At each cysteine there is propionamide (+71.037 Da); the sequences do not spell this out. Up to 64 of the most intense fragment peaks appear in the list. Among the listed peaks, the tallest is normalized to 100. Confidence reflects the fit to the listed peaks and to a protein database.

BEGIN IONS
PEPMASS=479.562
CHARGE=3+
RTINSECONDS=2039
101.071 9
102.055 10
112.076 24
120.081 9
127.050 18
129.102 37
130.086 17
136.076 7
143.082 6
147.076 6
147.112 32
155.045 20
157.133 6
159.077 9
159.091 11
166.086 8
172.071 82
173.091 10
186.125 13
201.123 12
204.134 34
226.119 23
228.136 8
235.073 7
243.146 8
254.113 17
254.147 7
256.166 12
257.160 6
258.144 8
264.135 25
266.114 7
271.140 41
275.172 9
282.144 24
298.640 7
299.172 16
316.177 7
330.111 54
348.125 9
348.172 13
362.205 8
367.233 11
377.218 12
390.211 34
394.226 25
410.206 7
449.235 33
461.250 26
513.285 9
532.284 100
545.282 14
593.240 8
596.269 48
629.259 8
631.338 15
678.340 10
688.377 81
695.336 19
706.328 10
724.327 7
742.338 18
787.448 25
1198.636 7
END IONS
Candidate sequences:
- EAM(+15.99)PPSIVM(+15.99)SSQK	secure
Elemental formula: C59H101N15O22S2 | Monoisotopic mass: 1435.6687 Da | Matched intensity: 37% | Bonds covered: 8 of 12 | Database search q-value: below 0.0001 | Precursor neutral mass: 1435.664 Da | Stretches of unproven order: E1-M3, P4-S6
Fragment assignments: 101.071 = immonium Q, 102.055 = a1, 129.102 = y1-H2O, 130.086 = y1-NH3, 147.112 = y1, 173.091 = a2, 257.160 = y2-H2O, 258.144 = y2-NH3, 264.135 = internal-PPS-H2O, 275.172 = y2, 282.144 = internal-PPS, 298.640 = y5(2+), 330.111 = b3-H2O, 348.125 = b3, 348.172 = y6(2+), 362.205 = y3, 449.235 = y4, 513.285 = y10-CH4SO(2+), 545.282 = y10(2+), 596.269 = y5, 629.259 = b6, 631.338 = y6-CH4SO, 678.340 = b7-CH4SO, 695.336 = y6, 724.327 = b7-H2O, 742.338 = b7

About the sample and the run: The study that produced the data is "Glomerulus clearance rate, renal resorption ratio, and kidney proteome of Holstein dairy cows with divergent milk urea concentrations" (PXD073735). The sample derives from Bos taurus. The peptides result from digestion with trypsin. Data were collected on Q Exactive HF.